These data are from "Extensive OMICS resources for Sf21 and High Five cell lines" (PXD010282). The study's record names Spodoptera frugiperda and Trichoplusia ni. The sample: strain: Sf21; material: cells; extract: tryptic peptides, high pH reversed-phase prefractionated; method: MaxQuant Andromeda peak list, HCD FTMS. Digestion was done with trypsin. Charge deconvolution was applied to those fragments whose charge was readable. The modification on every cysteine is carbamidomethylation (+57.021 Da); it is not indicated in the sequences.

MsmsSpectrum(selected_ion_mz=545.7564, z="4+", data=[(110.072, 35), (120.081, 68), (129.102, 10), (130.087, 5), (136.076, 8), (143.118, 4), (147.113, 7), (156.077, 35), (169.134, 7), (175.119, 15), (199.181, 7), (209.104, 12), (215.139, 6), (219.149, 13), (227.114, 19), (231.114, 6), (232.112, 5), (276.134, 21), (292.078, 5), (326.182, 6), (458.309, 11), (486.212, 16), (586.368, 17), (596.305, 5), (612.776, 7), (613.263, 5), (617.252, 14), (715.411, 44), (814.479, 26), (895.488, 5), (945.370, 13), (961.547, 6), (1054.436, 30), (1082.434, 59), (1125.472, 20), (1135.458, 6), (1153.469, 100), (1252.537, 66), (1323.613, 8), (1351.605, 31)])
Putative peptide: ACRPTEDDHAVVVLMCVAH, 99%
Modifications: only the fixed ones | Cleavages seen: 10 of 18 | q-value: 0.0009 | Cleavage: one end was not made by the enzyme | Order taken from the database: A1-D8, V13-L14
Interpreted peaks:
110.072	H immonium
156.077	y1+
209.104	y2-H2O+
227.114	y2+
292.078	internal MC
326.182	y3+
486.212	y4+
617.252	y5+
945.370	b8+
1054.436	a9+
1082.434	b9+
1125.472	a10+
1135.458	b10-H2O+
1153.469	b10+
1252.537	b11+
1323.613	a12+
1351.605	b12+